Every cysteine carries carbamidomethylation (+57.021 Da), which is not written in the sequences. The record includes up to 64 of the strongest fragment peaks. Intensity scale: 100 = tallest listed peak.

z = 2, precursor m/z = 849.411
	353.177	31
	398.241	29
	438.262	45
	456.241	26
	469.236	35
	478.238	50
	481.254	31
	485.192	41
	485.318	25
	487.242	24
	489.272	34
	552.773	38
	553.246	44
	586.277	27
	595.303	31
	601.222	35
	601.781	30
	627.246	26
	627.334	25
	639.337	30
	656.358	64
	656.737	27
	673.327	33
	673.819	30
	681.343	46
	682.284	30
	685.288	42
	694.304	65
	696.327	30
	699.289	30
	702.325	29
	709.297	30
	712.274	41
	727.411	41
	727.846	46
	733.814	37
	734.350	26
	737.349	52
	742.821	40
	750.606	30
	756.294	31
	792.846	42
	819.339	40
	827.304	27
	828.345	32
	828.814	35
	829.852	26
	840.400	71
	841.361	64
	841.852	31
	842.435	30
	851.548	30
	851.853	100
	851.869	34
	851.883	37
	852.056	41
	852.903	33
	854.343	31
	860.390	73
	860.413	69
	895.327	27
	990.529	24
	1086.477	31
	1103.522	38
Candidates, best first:
  [-17.0265]-QLQLEDKQEDLEAR | 0.90
Molecular formula: C71H116N20O28; Calculated monoisotopic mass: 1696.8268 Da; Bond coverage: 4 of 13; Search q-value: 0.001; Neutral mass: 1696.807 Da
Matched peaks: 353.177 b3; 586.277 y5-NH3; 595.303 b5; 673.327 y11++; 737.349 y12++; 840.400 p-H2O++; 860.413 y7; 1086.477 y9-NH3; 1103.522 y9

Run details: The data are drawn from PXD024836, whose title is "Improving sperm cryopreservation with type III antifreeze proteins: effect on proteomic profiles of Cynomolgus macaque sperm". Sample details: organism: Macaca fascicularis; material: sperm. For digestion, trypsin was used. Run on timsTOF Pro.